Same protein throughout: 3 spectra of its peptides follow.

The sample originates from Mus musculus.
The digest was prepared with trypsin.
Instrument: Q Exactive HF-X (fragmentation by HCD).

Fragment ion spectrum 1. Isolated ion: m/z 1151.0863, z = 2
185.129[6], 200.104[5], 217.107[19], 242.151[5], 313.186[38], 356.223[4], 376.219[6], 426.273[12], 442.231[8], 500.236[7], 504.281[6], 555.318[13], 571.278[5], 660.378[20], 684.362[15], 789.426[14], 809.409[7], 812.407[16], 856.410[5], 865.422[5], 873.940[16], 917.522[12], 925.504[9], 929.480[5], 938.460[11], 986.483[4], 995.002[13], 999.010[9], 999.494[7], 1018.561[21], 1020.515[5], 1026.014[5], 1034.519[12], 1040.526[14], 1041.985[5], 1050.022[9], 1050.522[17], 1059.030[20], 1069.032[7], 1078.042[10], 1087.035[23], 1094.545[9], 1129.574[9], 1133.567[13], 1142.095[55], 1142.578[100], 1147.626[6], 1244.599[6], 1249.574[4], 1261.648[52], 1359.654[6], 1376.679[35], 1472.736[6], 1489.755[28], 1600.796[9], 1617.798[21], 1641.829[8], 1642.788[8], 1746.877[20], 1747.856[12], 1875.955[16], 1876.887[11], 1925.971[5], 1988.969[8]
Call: IAQLEEQLDNETKERQAASK - 0.99
Explained peaks:
- 185.129: b2
- 200.104: internal AQ
- 242.151: internal QL
- 313.186: b3
- 376.219: y4
- 426.273: b4
- 442.231: internal AQLE
- 500.236: internal QLEE
- 504.281: y5
- 555.318: b5
- 660.378: y6
- 684.362: b6
- 789.426: y7
- 809.409: y14^2
- 812.407: b7
- 865.422: y15-17^2
- 873.940: y15^2
- 917.522: y8
- 925.504: b8
- 938.460: y16^2
- 986.483: y17-17^2
- 995.002: y17^2
- 999.010: b17^2
- 1018.561: y9
- 1026.014: b18-17^2
- 1034.519: b18^2
- 1040.526: b9
- 1050.022: y18-18^2
- 1050.522: y18-17^2
- 1059.030: y18^2
- 1069.032: b19-18^2
- 1078.042: b19^2
- 1094.545: y19^2
- 1129.574: y10-18
- 1142.095: precursor-18^2
- 1142.578: precursor-17^2
- 1147.626: y10
- 1244.599: y11-17
- 1261.648: y11
- 1359.654: y12-17
- 1376.679: y12
- 1472.736: y13-17
- 1489.755: y13
- 1600.796: y14-17
- 1617.798: y14
- 1746.877: y15
- 1925.971: b16
- 1988.969: y17

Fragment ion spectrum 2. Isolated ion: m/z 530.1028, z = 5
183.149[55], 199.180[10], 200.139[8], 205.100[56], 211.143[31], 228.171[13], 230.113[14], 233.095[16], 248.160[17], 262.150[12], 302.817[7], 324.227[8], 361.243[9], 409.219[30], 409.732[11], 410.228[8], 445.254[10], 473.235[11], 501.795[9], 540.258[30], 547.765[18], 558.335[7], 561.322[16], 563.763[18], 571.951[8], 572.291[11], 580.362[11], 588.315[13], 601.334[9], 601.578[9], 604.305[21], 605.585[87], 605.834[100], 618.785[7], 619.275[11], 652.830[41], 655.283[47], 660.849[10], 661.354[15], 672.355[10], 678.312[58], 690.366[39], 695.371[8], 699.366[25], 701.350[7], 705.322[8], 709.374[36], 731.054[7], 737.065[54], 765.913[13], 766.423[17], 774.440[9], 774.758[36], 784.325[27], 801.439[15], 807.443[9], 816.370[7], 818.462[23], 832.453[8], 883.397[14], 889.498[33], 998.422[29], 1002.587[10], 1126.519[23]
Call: VKPLLNSIRHEDELLAKEAELTK - 0.99
Explained peaks:
- 211.143: b2-17
- 228.171: b2
- 248.160: y2
- 324.227: internal PLL
- 361.243: y3
- 409.732: y7^2
- 445.254: y8^2
- 501.795: y9^2
- 558.335: y10^2
- 561.322: y5
- 661.354: y17^3
- 672.355: y6-18
- 690.366: y6
- 699.366: y18^3
- 737.065: y19^3
- 766.423: b13^2
- 774.758: y20^3
- 801.439: y7-17
- 818.462: y7
- 889.498: y8
- 1002.587: y9
Probable co-eluting peptide: TMTQKDVEDMFSR (3+), giving b2 233.095, y2 262.150, y3 409.219, y4 540.258, y5 655.283, b6 705.322, y6 784.325, y7 883.397, y8 998.422, y9 1126.519

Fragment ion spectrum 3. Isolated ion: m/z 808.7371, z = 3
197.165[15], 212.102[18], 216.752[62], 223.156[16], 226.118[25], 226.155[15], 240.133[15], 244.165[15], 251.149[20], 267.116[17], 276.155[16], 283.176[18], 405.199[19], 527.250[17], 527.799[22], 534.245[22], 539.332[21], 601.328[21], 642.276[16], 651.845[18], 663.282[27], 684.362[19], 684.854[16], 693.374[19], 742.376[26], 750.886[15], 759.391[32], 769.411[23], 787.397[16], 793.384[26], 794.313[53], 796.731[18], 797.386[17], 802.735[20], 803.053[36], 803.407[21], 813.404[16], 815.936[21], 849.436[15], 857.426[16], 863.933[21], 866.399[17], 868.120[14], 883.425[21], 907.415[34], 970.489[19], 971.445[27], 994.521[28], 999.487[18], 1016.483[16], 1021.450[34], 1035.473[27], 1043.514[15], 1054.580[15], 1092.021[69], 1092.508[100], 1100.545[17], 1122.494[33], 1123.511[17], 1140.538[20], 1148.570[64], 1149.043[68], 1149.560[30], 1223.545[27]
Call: KLLEDRVAEFTTNLMEEEEK - 0.99
Explained peaks:
- 276.155: y2
- 405.199: y3
- 527.799: b9^2
- 534.245: y4
- 601.328: b10^2
- 651.845: b11^2
- 663.282: y5
- 693.374: b12-18^2
- 750.886: b13-17^2
- 759.391: b13^2
- 794.313: y6
- 802.735: precursor-18^3
- 803.053: precursor-17^3
- 815.936: b14^2
- 907.415: y7
- 1021.450: y8
- 1035.473: y17^2
- 1054.580: b9
- 1092.021: y18^2
- 1122.494: y9
- 1148.570: y19^2
- 1223.545: y10

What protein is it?
Myosin-9 (Myh9, Q8VDD5).